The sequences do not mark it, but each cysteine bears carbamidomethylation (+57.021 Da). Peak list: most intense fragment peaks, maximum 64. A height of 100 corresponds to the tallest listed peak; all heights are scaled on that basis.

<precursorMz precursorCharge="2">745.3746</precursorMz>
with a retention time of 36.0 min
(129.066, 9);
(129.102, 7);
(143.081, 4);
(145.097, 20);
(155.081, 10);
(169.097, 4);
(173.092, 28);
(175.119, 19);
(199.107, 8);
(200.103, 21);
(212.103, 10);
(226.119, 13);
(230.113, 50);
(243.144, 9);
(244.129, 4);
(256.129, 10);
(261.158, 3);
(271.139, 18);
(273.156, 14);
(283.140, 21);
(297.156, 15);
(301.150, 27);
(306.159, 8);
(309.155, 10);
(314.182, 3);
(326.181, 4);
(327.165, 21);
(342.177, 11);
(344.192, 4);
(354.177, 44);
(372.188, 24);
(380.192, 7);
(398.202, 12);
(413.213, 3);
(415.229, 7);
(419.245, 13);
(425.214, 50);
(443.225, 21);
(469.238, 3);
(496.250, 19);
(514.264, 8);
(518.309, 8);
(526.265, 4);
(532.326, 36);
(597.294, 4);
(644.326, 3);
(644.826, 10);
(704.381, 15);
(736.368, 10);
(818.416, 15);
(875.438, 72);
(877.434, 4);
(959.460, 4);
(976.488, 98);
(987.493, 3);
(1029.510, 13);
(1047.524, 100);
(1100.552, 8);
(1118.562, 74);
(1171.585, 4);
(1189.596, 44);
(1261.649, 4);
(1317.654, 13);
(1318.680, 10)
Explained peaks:
129.066 int(AG)
143.081 int(AA)
145.097 a2
155.081 b2-H2O
173.092 b2
175.119 y1
200.103 int(AGA)
212.103 b3-H2O
226.119 int(AAT-H2O)
230.113 b3
244.129 int(AAT)
271.139 int(AGAA)
273.156 a4
283.140 b4-H2O
301.150 b4
306.159 y2
344.192 a5
354.177 b5-H2O
372.188 b5
415.229 a6
419.245 y3
425.214 b6-H2O
443.225 b6
496.250 b7-H2O
514.264 b7
532.326 y4
597.294 b8-H2O
704.381 y6
736.368 parent-H2O^2
818.416 y7
875.438 y8
959.460 y9-NH3
976.488 y9
1029.510 y10-H2O
1047.524 y10
1100.552 y11-H2O
1118.562 y11
1171.585 y12-H2O
1189.596 y12
1317.654 y14
Candidate: TAGAAAATGNGDILMR
Reliability: very high, 99%
Close rivals: nothing close
Mods: none | Calculated monoisotopic mass: 1488.7355 Da | Precursor mass error: -0.6 ppm | Observed mass: 1488.735 Da

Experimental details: Biological source: Homo sapiens. Fragmentation type: HCD.